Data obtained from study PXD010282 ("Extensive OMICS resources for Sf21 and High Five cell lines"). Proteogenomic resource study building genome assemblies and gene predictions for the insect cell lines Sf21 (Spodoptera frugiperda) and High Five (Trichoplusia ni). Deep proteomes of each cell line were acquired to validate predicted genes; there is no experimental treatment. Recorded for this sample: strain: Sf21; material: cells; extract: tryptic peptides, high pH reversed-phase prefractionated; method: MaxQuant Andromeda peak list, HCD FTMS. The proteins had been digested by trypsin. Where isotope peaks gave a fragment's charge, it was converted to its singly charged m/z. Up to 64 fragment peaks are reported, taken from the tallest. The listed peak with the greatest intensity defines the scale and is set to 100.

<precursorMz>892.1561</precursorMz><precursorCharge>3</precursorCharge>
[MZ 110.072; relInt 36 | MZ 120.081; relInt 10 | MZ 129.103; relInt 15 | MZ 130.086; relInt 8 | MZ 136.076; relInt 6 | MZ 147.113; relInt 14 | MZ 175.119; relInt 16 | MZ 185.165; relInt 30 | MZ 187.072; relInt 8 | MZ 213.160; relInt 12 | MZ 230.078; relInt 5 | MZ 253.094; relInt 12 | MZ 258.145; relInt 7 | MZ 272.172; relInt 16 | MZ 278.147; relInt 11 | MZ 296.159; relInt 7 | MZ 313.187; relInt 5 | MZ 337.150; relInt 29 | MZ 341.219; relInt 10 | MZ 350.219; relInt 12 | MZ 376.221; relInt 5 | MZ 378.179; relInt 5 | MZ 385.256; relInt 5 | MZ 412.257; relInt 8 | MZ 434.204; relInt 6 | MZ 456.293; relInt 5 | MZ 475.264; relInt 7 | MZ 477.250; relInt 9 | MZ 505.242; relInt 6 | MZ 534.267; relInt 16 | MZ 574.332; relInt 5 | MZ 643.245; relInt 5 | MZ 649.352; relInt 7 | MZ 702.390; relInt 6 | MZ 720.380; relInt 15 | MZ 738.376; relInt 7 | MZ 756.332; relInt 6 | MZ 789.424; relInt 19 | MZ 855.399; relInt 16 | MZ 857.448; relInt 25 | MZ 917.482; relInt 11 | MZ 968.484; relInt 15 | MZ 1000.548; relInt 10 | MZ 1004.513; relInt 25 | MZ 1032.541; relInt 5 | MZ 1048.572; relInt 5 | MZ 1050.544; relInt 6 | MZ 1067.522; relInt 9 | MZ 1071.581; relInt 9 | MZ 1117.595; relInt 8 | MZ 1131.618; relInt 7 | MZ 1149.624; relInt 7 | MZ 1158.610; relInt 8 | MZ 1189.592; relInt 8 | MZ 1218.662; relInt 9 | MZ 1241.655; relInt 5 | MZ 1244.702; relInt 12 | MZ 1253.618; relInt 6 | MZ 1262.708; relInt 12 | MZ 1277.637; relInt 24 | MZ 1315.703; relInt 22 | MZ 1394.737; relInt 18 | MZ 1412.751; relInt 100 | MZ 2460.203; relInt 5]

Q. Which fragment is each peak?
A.
175.12,y1+
475.26,y4+
574.33,y5+
702.39,y6+
789.42,y7+
917.48,y8+
1004.51,y9+
1117.60,y10+
1315.70,y12+
1412.75,y13+
213.16,b2+
341.22,b3+
412.26,b4+
1048.57,b10+
1149.62,b11+
1262.71,b12+
649.35,y12-H2O++
1394.74,y13-H2O+
1158.61,y22-H2O++
1131.62,b11-H2O+
1244.70,b12-H2O+
185.17,a2+
296.16,PPT internal
313.19,IQA internal
110.07,Imm-H

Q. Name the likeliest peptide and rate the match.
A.
1. VIQALGDLHTTLPPTLSQSQVNSVR	confident

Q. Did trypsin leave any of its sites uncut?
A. It has none.

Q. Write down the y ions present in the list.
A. y1, y4, y5, y6, y7, y8, y9, y10, y12 and y13.

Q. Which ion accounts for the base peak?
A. The signal at m/z 1412.751 corresponds to y13+, namely the last 13 residues (PPTLSQSQVNSVR), charge 1+.